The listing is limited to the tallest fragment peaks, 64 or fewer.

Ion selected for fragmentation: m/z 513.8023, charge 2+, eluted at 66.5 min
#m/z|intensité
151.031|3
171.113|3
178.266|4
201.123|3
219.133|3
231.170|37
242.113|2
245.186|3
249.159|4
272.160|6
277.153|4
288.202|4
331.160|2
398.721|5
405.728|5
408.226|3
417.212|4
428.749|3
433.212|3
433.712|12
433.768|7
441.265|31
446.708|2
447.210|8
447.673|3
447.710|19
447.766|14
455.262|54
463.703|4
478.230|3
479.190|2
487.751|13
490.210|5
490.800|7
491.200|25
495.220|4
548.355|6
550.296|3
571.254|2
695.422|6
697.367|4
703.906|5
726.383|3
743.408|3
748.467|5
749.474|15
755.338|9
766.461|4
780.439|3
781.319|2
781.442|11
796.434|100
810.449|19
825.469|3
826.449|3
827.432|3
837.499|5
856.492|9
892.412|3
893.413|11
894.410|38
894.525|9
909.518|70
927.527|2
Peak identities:
ion	m/z
b2	171.113
y2	231.170
b7²⁺	398.721
y7²⁺	428.749
b8²⁺	455.262
b5	550.296
b6	697.367
y6	743.408
b7	796.434
y7	856.492
b8	909.518
y8	927.527
Candidates, best first:
- VALEHFVLV	0.99
PTMs: none
Elemental formula: C50H79N11O12
Explained intensity: 43%
Cleavages seen: 7 of 8
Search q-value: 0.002
Protein: tRNA (guanine(27)-N(2))-dimethyltransferase (TRMT1L, Q7Z2T5)
Residues: 456-464
Precursor neutral mass: 1025.590 Da
Order not fixed by the main ion series: E4-H5

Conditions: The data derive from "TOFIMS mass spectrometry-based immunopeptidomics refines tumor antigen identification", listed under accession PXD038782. Sample origin: Homo sapiens. The study implements ion mobility timsTOF mass spectrometry for immunopeptidomics of HLA-presented peptides and compares it with orbitrap-based immunopeptidomics on benign and malignant primary samples of solid tissue and hematological origin. Benign tissue immunopeptidomes were used to build reference databases and to identify tumor antigens. Experimental condition: extract: HLA ligand immunoaffinity purification; method: Orbitrap Fusion Lumos DDA. These peptides were analyzed without prior protease digestion. The peptide ions were fragmented by CID.